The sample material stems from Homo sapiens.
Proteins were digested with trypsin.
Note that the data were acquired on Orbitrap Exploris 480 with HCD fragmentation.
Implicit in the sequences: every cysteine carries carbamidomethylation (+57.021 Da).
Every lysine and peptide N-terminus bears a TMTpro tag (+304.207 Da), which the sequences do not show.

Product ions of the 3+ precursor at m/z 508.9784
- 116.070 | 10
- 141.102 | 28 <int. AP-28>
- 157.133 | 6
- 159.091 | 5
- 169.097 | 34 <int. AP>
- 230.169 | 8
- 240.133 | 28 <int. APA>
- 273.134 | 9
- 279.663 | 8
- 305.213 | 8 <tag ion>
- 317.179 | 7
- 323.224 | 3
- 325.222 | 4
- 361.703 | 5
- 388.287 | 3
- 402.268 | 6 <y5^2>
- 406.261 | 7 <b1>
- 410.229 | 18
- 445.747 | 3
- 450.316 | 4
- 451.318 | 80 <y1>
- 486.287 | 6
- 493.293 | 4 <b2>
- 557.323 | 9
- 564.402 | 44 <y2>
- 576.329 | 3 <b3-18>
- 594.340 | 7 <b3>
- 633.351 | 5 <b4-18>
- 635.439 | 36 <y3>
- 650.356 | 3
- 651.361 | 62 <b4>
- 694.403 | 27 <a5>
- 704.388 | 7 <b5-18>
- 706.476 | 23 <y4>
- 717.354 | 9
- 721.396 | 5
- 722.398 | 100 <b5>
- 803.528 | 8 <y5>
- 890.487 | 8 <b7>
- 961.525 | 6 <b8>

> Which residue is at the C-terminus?
Lysine, written K.

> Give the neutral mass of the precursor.
First m/z − 1.00728, then × 3: 1523.913 Da.

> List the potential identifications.
TSTGAPAAIK
Estimated probability: 0.99

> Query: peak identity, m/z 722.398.
m/z 722.398 corresponds to b5, i.e. the first 5 residues (TSTGA), charge 1+.